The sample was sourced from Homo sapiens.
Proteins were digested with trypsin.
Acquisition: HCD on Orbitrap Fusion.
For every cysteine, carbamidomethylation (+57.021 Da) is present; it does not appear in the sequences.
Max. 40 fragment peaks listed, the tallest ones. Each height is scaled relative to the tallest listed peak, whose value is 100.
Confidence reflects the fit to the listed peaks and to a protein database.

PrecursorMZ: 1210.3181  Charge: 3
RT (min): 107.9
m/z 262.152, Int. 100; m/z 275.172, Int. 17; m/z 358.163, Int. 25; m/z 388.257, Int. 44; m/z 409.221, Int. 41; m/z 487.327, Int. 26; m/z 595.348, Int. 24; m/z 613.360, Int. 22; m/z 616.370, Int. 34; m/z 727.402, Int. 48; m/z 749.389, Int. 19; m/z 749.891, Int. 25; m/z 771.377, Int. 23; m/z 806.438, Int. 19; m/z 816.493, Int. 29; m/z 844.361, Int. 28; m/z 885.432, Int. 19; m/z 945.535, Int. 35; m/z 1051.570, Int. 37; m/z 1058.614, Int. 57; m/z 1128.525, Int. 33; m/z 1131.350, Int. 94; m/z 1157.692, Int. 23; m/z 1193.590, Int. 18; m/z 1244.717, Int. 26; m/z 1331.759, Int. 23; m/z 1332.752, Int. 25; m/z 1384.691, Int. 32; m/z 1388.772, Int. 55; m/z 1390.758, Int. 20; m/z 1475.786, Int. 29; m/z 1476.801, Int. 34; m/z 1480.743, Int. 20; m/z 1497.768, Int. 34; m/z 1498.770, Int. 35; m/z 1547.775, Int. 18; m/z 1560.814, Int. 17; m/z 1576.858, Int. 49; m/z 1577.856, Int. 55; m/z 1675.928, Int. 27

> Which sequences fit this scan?
LVEGTINPGETCLIIEDVVTSGSSVLETVEVLQK
Conf.: 90%
Alternative assignments: none found

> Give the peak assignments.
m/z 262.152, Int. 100 n/a; m/z 275.172, Int. 17 y2+; m/z 358.163, Int. 25 IED internal; m/z 388.257, Int. 44 y3+; m/z 409.221, Int. 41 n/a; m/z 487.327, Int. 26 y4+; m/z 595.348, Int. 24 b6-H2O+; m/z 613.360, Int. 22 b6+; m/z 616.370, Int. 34 y5+; m/z 727.402, Int. 48 b7+; m/z 749.389, Int. 19 n/a; m/z 749.891, Int. 25 n/a; m/z 771.377, Int. 23 n/a; m/z 806.438, Int. 19 b8-H2O+; m/z 816.493, Int. 29 y7+; m/z 844.361, Int. 28 n/a; m/z 885.432, Int. 19 n/a; m/z 945.535, Int. 35 y8+; m/z 1051.570, Int. 37 n/a; m/z 1058.614, Int. 57 y9+; m/z 1128.525, Int. 33 n/a; m/z 1131.350, Int. 94 n/a; m/z 1157.692, Int. 23 y10+; m/z 1193.590, Int. 18 n/a; m/z 1244.717, Int. 26 y11+; m/z 1331.759, Int. 23 y12+; m/z 1332.752, Int. 25 y12+ isotope; m/z 1384.691, Int. 32 b13+; m/z 1388.772, Int. 55 y13+; m/z 1390.758, Int. 20 n/a; m/z 1475.786, Int. 29 y14+; m/z 1476.801, Int. 34 y14+ isotope; m/z 1480.743, Int. 20 b14-NH3+; m/z 1497.768, Int. 34 b14+; m/z 1498.770, Int. 35 b14+ isotope; m/z 1547.775, Int. 18 n/a; m/z 1560.814, Int. 17 n/a; m/z 1576.858, Int. 49 y15+; m/z 1577.856, Int. 55 y15+ isotope; m/z 1675.928, Int. 27 y16+

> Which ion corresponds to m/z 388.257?
m/z 388.257 is labelled y3+, which refers to the last 3 residues (LQK), charge 1+.

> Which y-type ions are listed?
y2, y3, y4, y5, y7, y8, y9, y10, y11, y12, y13, y14, y15 and y16.

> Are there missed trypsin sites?
No missed cleavages.